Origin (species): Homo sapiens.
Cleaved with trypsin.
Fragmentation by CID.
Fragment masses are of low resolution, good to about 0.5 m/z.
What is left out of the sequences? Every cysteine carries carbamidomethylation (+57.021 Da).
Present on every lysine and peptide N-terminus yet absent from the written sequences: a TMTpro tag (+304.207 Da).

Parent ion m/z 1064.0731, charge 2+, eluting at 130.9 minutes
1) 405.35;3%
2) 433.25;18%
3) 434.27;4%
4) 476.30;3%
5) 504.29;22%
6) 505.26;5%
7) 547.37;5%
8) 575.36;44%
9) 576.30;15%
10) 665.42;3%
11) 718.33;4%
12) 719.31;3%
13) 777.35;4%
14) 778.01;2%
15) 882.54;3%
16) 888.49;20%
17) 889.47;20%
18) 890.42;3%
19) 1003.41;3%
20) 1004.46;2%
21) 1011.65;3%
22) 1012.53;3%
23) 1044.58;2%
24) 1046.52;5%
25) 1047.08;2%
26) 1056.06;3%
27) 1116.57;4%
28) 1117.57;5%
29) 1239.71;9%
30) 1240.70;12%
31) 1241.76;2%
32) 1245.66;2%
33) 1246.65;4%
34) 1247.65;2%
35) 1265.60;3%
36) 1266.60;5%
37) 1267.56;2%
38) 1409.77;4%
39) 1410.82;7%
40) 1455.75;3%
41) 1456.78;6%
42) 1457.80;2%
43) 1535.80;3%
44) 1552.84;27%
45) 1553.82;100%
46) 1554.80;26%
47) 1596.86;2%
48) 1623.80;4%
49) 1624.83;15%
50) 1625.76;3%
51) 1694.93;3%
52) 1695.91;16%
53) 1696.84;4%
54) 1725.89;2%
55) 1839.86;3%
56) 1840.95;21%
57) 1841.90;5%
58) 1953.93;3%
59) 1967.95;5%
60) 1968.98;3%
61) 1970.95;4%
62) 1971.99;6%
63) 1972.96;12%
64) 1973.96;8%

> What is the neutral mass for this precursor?
Taking the proton mass 1.00728 off the m/z and then multiplying by 2 gives 2126.132 Da.

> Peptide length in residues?
The peptide has 16 residues.

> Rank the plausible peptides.
QAAPPIELDAVWEDIR
Confidence: near certain

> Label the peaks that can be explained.
405.35 is a1, 433.25 is b1, 434.27 is b1 iso1, 476.30 is a2, 504.29 is b2, 505.26 is b2 iso1, 547.37 is a3, 575.36 is b3, 576.30 is b3 iso1, 718.33 is y5, 882.54 is b6, 888.49 is y7, 1003.41 is y8, 1011.65 is b7, 1116.57 is y9, 1239.71 is b9, 1245.66 is y10, 1409.77 is b11, 1455.75 is y12, 1535.80 is y13-NH3, 1552.84 is y13, 1623.80 is y14, 1694.93 is y15, 1839.86 is b14

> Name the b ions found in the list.
b1, b2, b3, b6, b7, b9, b11 and b14.

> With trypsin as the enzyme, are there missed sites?
No missed cleavages.